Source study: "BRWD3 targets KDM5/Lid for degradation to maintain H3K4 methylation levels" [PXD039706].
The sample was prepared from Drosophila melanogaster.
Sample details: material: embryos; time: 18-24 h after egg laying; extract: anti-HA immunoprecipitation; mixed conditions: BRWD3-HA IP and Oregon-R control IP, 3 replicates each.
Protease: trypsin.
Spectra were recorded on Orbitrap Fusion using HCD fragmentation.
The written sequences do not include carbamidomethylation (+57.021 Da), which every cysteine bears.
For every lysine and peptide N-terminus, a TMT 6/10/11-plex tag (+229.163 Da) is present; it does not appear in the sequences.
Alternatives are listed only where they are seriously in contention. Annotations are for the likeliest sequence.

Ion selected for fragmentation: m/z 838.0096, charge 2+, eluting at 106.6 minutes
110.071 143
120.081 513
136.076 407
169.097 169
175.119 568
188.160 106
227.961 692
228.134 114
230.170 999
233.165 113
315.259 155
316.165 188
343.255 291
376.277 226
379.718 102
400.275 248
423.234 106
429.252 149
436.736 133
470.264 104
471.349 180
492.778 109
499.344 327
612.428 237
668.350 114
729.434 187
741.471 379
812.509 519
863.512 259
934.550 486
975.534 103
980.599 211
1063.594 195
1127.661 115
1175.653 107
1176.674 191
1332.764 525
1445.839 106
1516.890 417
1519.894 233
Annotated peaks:
| m/z | ion |
|---|---|
| 175.119 | y1+ |
| 863.512 | y7+ |
| 934.550 | y8+ |
| 1063.594 | y9+ |
| 1176.674 | y10+ |
| 1332.764 | y12+ |
| 343.255 | b1+ |
| 400.275 | b2+ |
| 499.344 | b3+ |
| 612.428 | b4+ |
| 741.471 | b5+ |
| 812.509 | b6+ |
| 980.599 | b8+ |
| 1127.661 | b9+ |
| 315.259 | a1+ |
| 471.349 | a3+ |
| 169.097 | internal-AP |
| 316.165 | internal-PAF |
| 429.252 | internal-PAFI |
| 120.081 | imm(F) |
| 230.170 | intact tag |
Assignment: LGVLEAPAFIFLR, probability 0.99
Theoretical neutral mass: 1674.0072 Da; Share of listed intensity explained: 66%; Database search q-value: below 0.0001; From protein: GH08893p (Dmel\CG11790, Q8SWX6); Position in protein: 197-209